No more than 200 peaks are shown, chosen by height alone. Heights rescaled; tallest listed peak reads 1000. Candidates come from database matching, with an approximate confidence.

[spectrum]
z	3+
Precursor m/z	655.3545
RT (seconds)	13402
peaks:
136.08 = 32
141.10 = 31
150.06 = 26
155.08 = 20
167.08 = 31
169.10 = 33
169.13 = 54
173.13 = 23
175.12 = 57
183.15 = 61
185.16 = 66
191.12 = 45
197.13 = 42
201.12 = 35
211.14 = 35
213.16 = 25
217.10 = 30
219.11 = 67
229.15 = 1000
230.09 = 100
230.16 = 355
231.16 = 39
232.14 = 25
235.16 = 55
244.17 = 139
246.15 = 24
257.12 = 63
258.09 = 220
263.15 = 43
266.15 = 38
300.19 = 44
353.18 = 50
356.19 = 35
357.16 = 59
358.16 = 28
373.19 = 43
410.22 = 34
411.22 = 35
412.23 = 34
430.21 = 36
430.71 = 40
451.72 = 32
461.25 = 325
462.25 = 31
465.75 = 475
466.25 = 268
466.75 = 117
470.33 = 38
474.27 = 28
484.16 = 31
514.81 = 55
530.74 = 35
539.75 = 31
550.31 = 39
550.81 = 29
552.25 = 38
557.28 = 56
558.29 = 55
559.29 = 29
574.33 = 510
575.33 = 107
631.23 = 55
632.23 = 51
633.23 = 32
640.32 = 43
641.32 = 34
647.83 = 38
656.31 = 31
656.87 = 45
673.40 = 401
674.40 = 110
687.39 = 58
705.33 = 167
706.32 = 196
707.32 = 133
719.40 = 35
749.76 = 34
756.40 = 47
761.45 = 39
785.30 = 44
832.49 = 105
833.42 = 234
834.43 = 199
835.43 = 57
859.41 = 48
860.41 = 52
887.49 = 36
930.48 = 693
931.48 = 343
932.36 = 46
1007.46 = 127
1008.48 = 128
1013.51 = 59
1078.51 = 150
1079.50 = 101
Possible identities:
1. AFVQQLFSLPC[+57.0215]VISQAR [0.99]
Precursor error: +3.4 ppm
Taxon: Homo sapiens
Observed mass: 1963.042 Da
Stretches of unproven order: A1-F2, V3-L6, F7-L9, S14-Q15
Ion assignments: y1 175.12; y2 246.15; y4 461.25; y5 574.33; y6 673.40; y7 833.42; y8 930.48; y8(2+) 465.75; b2 219.11; b6 687.39; a2 191.12; int(SL-CO) 173.13; int(LP-CO) 183.15; int(VI-CO) 185.16; int(SL) 201.12; int(LP) 211.14; int(VI) 213.16; int(PC[+57.0215]-CO) 230.09; int(QQ) 257.12; int(PC[+57.0215]) 258.09; int(VIS) 300.19; int(VQQ) 356.19; int(PC[+57.0215]V) 357.16; int(C[+57.0215]VI) 373.19; int(PC[+57.0215]V) M+1 358.16; y4 M+1 462.25; y8(2+) M+1 466.25; y8(2+) M+2 466.75; y5 M+1 575.33; y6 M+1 674.40; y8 M+1 931.48
Probably co-isolated: DAC[+57.0215]HFPGFPVLQSFLPK (3+), giving y2 244.17; b4 484.16; b5 631.23; b7 785.30; y7 832.49

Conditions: The sample under study is from Homo sapiens. Conditions of this sample: material: peripheral blood mononuclear cell nuclear extract; treatment: none (nuclear proteome); extract: nuclear extract, FASP digest; method: label-free, SAX fractionation; fraction: SAX pH 4. The proteins were cleaved with trypsin. Peptides were fragmented with HCD.